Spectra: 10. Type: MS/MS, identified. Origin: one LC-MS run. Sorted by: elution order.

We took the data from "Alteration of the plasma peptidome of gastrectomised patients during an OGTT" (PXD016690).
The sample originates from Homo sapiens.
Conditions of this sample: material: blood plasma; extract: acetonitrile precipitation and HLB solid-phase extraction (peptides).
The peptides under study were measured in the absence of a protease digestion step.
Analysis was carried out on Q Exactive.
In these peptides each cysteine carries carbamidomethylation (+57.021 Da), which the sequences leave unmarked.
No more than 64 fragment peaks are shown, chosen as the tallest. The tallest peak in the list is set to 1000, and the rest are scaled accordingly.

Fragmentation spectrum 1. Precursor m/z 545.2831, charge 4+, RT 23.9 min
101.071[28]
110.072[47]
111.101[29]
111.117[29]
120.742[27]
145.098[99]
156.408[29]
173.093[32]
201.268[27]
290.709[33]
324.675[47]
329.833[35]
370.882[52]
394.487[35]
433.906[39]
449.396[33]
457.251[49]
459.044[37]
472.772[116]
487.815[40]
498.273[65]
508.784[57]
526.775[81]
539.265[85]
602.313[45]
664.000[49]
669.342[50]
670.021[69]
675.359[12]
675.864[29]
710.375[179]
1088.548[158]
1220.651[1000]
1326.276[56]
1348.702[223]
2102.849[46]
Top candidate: TASRGASQAGAPQGRVPEARPN (0.90)
Chemical formula: C88H148N34O31; Calculated mass: 2177.1050 Da; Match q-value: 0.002; Protein: Gelsolin (GSN, P06396); Taxon: Homo sapiens; Precursor neutral mass: 2177.103 Da; Order not shown by the fragments: T1-A2, S3-Q8, G10-A11, P12-Q13, G14-E18, A19-N22
What each peak is:
457.25	y4
498.27	y9 2+
1220.65	y11
1348.70	y13
710.38	y14 2+
669.34	y20 3+
173.09	b2
602.31	y11-NH3 2+
145.10	a2
101.07	immonium Q

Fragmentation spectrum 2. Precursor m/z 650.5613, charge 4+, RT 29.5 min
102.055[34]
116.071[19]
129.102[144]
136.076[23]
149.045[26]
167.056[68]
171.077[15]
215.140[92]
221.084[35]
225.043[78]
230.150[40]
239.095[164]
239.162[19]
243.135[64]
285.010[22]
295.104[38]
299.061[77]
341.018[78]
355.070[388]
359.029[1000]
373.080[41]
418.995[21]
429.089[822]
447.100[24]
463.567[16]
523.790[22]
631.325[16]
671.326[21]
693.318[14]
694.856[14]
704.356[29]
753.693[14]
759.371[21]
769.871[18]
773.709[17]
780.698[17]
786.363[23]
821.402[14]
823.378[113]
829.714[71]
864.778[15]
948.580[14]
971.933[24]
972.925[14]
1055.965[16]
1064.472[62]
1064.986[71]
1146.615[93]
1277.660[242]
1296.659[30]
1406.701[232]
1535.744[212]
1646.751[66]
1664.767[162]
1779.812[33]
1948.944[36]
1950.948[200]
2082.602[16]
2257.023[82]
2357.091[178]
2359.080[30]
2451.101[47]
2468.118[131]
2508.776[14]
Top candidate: IETKGQYDEEEMTMQQAKRRQ (0.90)
Chemical formula: C106H175N33O39S2; Calculated mass: 2598.2166 Da; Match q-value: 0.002; Protein: Desmoglein-3 (DSG3, P32926); Taxon: Homo sapiens; Precursor neutral mass: 2598.216 Da; Order not shown by the fragments: I1-E2, T3-Q6, T13-Q21
What each peak is:
1146.62	y9
1277.66	y10
1406.70	y11
1535.74	y12
1664.77	y13
1779.81	y14
971.93	y15 2+
2357.09	y19
786.36	y19 3+
243.14	b2
1064.47	b9
694.86	y11-H2O 2+
759.37	y12-H2O 2+
1646.75	y13-H2O
1055.97	y17-NH3 2+
2468.12	y20-H2O
215.14	a2
102.06	immonium E
136.08	immonium Y

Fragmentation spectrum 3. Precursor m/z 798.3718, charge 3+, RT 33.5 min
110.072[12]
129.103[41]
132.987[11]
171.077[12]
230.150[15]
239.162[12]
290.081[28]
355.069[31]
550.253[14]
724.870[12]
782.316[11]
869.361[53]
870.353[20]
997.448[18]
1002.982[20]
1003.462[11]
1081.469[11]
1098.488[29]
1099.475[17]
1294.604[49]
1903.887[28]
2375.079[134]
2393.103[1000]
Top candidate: CEVTHQGLSSPVTKSFNRGEC (0.90)
Chemical formula: C98H157N31O35S2; Calculated mass: 2392.0900 Da; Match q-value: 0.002; Precursor neutral mass: 2392.094 Da; Order not shown by the fragments: C1-E2, H5-S10, P11-V12, F16-C21
What each peak is:
782.32	y6
869.36	y7
997.45	y8
1098.49	y9
1294.60	y11
1903.89	y17
1002.98	y18 2+
290.08	b2
1099.48	b10
550.25	b10 2+
1081.47	b10-H2O
110.07	immonium H

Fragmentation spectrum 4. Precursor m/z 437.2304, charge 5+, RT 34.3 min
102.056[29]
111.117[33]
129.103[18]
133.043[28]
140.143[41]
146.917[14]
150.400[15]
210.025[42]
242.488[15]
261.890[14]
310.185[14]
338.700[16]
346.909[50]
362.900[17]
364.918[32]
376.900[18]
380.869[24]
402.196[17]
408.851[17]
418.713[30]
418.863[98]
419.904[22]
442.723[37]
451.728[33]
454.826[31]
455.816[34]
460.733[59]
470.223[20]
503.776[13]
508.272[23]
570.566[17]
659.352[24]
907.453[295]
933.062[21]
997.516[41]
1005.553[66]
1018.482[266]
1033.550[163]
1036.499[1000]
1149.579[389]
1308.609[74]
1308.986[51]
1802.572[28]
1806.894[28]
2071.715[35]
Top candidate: LRKCSTSSLLEACTFRRP (0.90)
Chemical formula: C91H156N30O28S2; Calculated mass: 2181.1147 Da; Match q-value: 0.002; Protein: Serotransferrin (TF, P02787); Taxon: Homo sapiens; Precursor neutral mass: 2181.116 Da; Order not shown by the fragments: L1-S8, T14-P18
What each peak is:
338.70	y5 2+
418.71	y6 2+
907.45	y7
1036.50	y8
1149.58	y9
460.73	b8 2+
1033.55	b9
659.35	y5-NH3
1018.48	y8-H2O
451.73	b8-H2O 2+
508.27	b9-H2O 2+
1005.55	a9
102.06	immonium E
133.04	immonium C(cam)

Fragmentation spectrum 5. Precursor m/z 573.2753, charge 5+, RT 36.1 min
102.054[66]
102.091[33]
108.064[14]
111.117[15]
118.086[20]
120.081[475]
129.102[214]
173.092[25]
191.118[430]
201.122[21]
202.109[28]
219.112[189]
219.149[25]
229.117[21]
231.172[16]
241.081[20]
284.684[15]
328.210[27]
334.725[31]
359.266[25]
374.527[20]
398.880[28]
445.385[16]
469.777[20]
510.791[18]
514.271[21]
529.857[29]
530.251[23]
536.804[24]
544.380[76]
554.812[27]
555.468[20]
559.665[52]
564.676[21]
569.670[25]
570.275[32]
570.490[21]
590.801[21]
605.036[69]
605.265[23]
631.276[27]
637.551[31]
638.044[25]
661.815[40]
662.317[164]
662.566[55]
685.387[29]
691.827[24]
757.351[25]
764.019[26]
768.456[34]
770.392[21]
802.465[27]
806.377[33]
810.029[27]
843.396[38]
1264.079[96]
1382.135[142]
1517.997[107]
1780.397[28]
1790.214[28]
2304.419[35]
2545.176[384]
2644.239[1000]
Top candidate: AFVEKCCKADDKETCFAEEGKKLV (0.90)
Chemical formula: C122H196N32O41S3; Calculated mass: 2861.3398 Da; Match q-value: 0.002; Protein: Albumin (ALB, P02768); Taxon: Homo sapiens; Precursor neutral mass: 2861.340 Da; Order not shown by the fragments: A1-F2, E4-D10, D11-T14, F16-A17, G20-K21
What each peak is:
118.09	y1
231.17	y2
359.27	y3
544.38	y5
802.47	y7
510.79	y9 2+
590.80	y10 2+
2545.18	y21
2644.24	y22
219.11	b2
605.27	b10 2+
328.21	y6-H2O 2+
1264.08	y21-H2O 2+
191.12	a2
569.67	precursor-H2O 5+
201.12	int. VE-CO
229.12	int. VE
102.05	immonium E
120.08	immonium F

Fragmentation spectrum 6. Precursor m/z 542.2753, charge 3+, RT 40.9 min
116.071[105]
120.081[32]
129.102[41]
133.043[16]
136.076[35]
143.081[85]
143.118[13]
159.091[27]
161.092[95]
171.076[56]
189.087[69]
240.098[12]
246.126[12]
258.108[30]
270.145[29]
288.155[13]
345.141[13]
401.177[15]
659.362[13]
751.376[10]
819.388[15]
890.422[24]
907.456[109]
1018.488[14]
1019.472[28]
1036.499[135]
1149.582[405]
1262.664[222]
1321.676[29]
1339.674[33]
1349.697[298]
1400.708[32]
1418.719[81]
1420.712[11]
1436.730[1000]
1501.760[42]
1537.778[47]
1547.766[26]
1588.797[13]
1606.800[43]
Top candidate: STSSLLEACTFRRP (0.99)
Chemical formula: C68H113N21O23S; Calculated mass: 1623.8039 Da; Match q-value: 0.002; Protein: Serotransferrin (TF, P02787); Taxon: Homo sapiens; Precursor neutral mass: 1623.804 Da; Order not shown by the fragments: A8-R13
What each peak is:
116.07	y1
907.46	y7
1036.50	y8
1149.58	y9
1262.66	y10
1349.70	y11
1436.73	y12
1537.78	y13
189.09	b2
659.36	y5-NH3
819.39	y6-NH3
890.42	y7-NH3
1018.49	y8-H2O
1019.47	y8-NH3
1418.72	y12-H2O
171.08	b2-H2O
258.11	b3-H2O
345.14	b4-H2O
161.09	a2
270.15	int. SSL-H2O
288.16	int. SSL
120.08	immonium F
133.04	immonium C(cam)

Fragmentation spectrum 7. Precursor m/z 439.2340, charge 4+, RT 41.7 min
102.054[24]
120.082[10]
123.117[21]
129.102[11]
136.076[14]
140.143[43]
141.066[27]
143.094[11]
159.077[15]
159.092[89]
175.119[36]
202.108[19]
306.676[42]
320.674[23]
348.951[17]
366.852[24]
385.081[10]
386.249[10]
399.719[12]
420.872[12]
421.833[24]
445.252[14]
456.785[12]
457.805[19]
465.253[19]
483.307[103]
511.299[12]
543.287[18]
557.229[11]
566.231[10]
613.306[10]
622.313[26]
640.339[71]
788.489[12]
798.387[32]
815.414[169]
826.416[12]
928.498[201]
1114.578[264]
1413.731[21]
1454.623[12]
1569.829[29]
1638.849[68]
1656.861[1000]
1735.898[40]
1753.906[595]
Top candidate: PSRGLEWLGRTYYR (0.99)
Chemical formula: C80H120N24O21; Calculated mass: 1752.9060 Da; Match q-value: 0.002; Protein: Immunoglobulin heavy variable 6-1 (IGHV6-1, A0A0B4J1U7); Taxon: Homo sapiens; Precursor neutral mass: 1752.907 Da; Order not shown by the fragments: G4-L5, G9-Y13
What each peak is:
175.12	y1
815.41	y6
928.50	y7
1114.58	y8
622.31	y9 2+
1413.73	y11
1569.83	y12
1656.86	y13
511.30	b5
640.34	b6
320.67	b6 2+
826.42	b7
798.39	y6-NH3
613.31	y9-H2O 2+
1638.85	y13-H2O
483.31	a5
1753.91	precursor
102.05	immonium E
136.08	immonium Y
159.09	immonium W

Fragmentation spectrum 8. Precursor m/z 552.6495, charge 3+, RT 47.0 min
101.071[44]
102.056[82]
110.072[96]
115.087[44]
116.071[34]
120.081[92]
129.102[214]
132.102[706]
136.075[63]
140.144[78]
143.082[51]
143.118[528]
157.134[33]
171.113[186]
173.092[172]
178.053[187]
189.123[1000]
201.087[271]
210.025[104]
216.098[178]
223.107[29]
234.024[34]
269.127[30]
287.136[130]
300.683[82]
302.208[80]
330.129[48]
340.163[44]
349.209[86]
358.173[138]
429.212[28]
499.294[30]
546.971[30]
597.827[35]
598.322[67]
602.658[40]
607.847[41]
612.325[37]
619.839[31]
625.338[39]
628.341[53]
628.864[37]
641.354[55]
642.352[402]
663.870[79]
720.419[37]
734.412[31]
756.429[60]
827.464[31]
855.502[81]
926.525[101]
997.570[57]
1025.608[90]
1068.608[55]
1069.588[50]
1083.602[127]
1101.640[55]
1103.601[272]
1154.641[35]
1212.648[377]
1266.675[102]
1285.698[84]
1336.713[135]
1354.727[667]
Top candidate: AEEGKKLVAASQAALGL (0.99)
Chemical formula: C72H126N20O24; Calculated mass: 1654.9254 Da; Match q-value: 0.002; Protein: Albumin (ALB, P02768); Taxon: Homo sapiens; Precursor neutral mass: 1654.927 Da; Order not shown by the fragments: A1-E2, G4-L7, S11-Q12
What each peak is:
132.10	y1
189.12	y2
302.21	y3
201.09	b2
330.13	b3
756.43	b7
855.50	b8
926.53	b9
997.57	b10
499.29	b10 2+
1212.65	b12
642.35	b13 2+
1354.73	b14
734.41	b15 2+
171.11	y2-H2O
641.35	y7-H2O
625.34	b6-H2O
597.83	b12-H2O 2+
598.32	b12-NH3 2+
1266.68	b13-NH3
1336.71	b14-H2O
173.09	a2
546.97	precursor-NH3 3+
115.09	int. AA-CO
143.08	int. AA
216.10	int. SQ
269.13	int. ASQ-H2O
287.14	int. ASQ
358.17	int. AASQ
101.07	immonium Q
102.06	immonium E

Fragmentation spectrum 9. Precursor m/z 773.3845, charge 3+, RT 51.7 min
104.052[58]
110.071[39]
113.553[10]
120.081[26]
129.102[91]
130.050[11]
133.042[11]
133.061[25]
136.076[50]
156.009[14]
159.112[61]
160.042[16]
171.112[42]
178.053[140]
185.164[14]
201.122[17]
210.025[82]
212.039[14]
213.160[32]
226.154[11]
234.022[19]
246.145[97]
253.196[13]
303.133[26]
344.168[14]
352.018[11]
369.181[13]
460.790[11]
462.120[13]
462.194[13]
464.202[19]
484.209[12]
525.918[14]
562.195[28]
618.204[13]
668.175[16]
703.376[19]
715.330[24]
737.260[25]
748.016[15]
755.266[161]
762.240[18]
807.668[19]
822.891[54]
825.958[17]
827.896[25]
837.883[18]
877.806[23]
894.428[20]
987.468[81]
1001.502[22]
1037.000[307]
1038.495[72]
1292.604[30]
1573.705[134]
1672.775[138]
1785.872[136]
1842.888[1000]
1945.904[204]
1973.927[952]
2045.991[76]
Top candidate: YTGERCQAVQVHGSVLGMVIGG (0.90)
Chemical formula: C98H160N30O31S2; Calculated mass: 2317.1307 Da; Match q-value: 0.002; Protein: Meprin A subunit alpha (MEP1A, Q16819); Taxon: Homo sapiens; Precursor neutral mass: 2317.132 Da; Order not shown by the fragments: Y1-V11, G13-S14
What each peak is:
133.06	y2
246.15	y3
1292.60	b11
715.33	b12 2+
1573.71	b14
1672.78	b15
1785.87	b16
1842.89	b17
1973.93	b18
987.47	b18 2+
1037.00	b19 2+
703.38	y15-H2O 2+
827.90	b15-H2O 2+
171.11	int. AV
185.16	int. VL-CO
213.16	int. VL
104.05	immonium M
110.07	immonium H
133.04	immonium C(cam)
136.08	immonium Y

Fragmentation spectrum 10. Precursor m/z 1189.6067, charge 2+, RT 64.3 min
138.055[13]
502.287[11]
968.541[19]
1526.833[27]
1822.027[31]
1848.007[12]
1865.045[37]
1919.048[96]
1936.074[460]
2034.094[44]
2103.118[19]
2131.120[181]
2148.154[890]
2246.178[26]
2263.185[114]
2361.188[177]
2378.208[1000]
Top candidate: DDPDAPLQPVTPLQLFEGRRN (0.90)
Chemical formula: C104H164N30O34; Calculated mass: 2377.2026 Da; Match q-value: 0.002; Precursor neutral mass: 2377.199 Da; Order not shown by the fragments: P3-D4, P6-Q8, P9-E17, G18-R20
What each peak is:
502.29	y4
1526.83	y13
1865.05	y16
1936.07	y17
968.54	y17 2+
2148.15	y19
2263.19	y20
2246.18	b20
1848.01	y16-NH3
1919.05	y17-NH3
2034.09	y18-NH3
2131.12	y19-NH3
2378.21	precursor